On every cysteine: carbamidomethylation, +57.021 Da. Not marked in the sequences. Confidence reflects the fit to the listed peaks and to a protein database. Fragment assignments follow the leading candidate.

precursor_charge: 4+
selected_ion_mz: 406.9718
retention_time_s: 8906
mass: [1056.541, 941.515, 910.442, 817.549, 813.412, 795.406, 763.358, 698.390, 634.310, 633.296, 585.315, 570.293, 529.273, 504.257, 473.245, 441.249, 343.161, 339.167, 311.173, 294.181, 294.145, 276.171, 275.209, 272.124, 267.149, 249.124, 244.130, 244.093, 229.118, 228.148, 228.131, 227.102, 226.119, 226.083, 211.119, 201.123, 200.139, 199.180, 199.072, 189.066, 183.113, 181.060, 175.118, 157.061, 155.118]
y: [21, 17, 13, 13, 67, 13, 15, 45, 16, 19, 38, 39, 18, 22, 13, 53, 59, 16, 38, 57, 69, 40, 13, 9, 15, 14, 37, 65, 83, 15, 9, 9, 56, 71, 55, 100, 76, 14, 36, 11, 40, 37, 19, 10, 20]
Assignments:
- 294.18: y2
- 441.25: y3
- 570.29: y4
- 698.39: y5
- 813.41: y6
- 941.52: y7
- 1056.54: y8
- 585.32: y9^2+
- 229.12: b2
- 343.16: b3
- 276.17: y2-H2O
- 795.41: y6-H2O
- 910.44: b8-NH3
- 201.12: a2
First choice: VENILDKDKEFFK
P(correct): 0.99
Could also be: n/a
PTMs: none
Elemental formula: C75H117N17O23
Calculated monoisotopic mass: 1623.8508 Da
Precursor error: +4.5 ppm
Bonds covered: 10 of 12
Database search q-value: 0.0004
Protein: PsbP C-terminal domain-containing protein (THAPSDRAFT_2770, B8BVA7)
Position in protein: 191-203
Observed mass: 1623.858 Da

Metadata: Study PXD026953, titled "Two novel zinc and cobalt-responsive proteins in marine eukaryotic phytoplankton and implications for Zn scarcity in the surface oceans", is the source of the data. Sample conditions: organism: Thalassiosira pseudonana; strain: CCMP1335; material: whole cells; treatment: cobalt added (no zinc); time: log phase; medium: EDTA-buffered trace metal seawater medium. Proteins were subjected to digestion with trypsin. The mass spectrometer used for acquisition was Q Exactive.